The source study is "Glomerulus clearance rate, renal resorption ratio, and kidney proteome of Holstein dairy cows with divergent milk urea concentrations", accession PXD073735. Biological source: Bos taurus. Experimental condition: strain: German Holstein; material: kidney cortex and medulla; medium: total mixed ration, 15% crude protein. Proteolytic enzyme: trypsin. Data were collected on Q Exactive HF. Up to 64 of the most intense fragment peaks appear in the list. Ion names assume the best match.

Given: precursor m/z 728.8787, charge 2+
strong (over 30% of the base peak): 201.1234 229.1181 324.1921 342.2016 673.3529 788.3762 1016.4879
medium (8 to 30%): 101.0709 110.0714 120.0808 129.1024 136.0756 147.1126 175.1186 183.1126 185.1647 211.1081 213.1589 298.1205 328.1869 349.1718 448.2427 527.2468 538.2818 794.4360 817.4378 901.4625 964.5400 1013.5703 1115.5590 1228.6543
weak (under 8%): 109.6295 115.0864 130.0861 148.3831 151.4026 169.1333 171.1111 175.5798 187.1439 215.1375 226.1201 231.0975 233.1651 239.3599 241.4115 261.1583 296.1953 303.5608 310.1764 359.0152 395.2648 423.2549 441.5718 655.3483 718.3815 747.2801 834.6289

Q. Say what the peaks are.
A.
y1: 147.11
y3: 349.17
y4: 448.24
y6: 673.35
y7: 788.38
y8: 901.46
y9: 1016.49
y10: 1115.56
y11: 1228.65
b2: 229.12
b3: 342.20
y1-H2O: 129.10
y1-NH3: 130.09
y6-H2O: 655.35
b2-H2O: 211.11
b3-H2O: 324.19
b4-H2O: 423.25
b5-H2O: 538.28
a2: 201.12
internal-VL-CO: 185.16
internal-VL: 213.16
internal-PQ: 226.12
internal-LVD: 328.19
internal-PQVSD: 527.25
imm. Q: 101.07

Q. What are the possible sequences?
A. EVLVDIDPQVSDK
Probability correct: 0.99
Could also be: none found